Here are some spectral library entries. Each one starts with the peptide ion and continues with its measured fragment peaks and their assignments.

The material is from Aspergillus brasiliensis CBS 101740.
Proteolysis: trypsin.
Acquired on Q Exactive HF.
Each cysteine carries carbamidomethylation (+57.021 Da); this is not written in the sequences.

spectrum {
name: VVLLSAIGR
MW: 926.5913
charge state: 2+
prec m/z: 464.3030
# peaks
70.066  10, 72.081  56 = immonium V, 72.400  9, 80.385  9, 86.097  100 = immonium L/I
96.100  12, 120.081  32, 121.626  12, 129.102  15, 136.076  38
171.149  93 = a(2), 175.118  27 = y(1), 199.144  77 = b(2), 199.179  21, 214.601  15
249.159  17, 258.557  10, 312.229  21 = b(3), 340.622  9, 359.025  10
361.027  42, 416.262  12 = y(4), 431.082  11, 503.296  70 = y(5), 616.376  40 = y(6)
650.360  13, 729.460  68 = y(7), 768.742  10, 853.807  11
}
Probability: 99%

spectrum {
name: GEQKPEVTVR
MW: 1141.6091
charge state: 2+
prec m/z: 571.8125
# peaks
84.081  7 = immonium K-NH3, 101.071  23 = immonium Q, 107.737  8, 110.071  5, 119.955  5
129.102  37, 141.066  8, 159.076  10 = a(2), 175.119  18 = y(1), 187.071  18 = b(2)
239.150  20, 240.133  21, 254.622  5, 257.159  6 = y(2)-NH3, 315.130  7 = b(3)
350.704  6 = y(6)++, 361.818  5, 406.995  6, 453.007  5, 470.267  7 = y(8)-NH3++
474.301  5 = y(4), 700.397  100 = y(6), 701.259  5, 799.268  6, 828.492  11 = y(7)
835.413  7, 864.936  6, 956.546  8 = y(8), 1068.733  6
}
Probability: 99%